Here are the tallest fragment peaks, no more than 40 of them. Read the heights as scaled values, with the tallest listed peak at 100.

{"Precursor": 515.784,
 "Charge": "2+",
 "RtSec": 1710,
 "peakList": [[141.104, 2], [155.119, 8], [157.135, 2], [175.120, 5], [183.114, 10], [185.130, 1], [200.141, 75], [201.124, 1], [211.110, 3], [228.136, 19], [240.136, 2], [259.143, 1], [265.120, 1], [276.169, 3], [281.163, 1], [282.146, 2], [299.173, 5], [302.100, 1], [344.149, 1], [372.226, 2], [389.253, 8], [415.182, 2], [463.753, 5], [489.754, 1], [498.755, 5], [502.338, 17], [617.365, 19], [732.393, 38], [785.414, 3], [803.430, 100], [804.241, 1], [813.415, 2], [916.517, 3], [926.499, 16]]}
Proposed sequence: NLADDLLTR (99%)
Calculated monoisotopic mass: 1029.5455 Da; Protein match: YicC family protein (C3Y92_05495, A0A4P6HIS1); Protein positions: 153-161; Neutral mass: 1029.553 Da
Peaks accounted for:
m/z 175.12: y(1)
m/z 276.17: y(2)
m/z 389.25: y(3)
m/z 502.34: y(4)
m/z 617.37: y(5)
m/z 732.39: y(6)
m/z 803.43: y(7)
m/z 916.52: y(8)
m/z 228.14: b(2)
m/z 299.17: b(3)
m/z 259.14: y(2)-NH3
m/z 372.23: y(3)-NH3
m/z 785.41: y(7)-H2O
m/z 211.11: b(2)-NH3
m/z 281.16: b(3)-H2O
m/z 282.15: b(3)-NH3
m/z 200.14: a(2)
m/z 157.14: int(LA-CO)
m/z 185.13: int(LA)
m/z 302.10: int(ADD)
m/z 344.15: int(DDL)
m/z 415.18: int(LADD)

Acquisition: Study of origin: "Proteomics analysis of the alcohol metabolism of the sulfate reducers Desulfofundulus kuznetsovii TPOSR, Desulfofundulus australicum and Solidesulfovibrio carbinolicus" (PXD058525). The sample: material: cells; genotype: wild type; treatment: electron donor: ethanol; dose: 20 mM; medium: sulfate basal medium with cobalt and vitamin B12; time: mid-exponential phase. Proteolysis was carried out with trypsin. Fragment spectra were generated by HCD and measured on Orbitrap Exploris 480.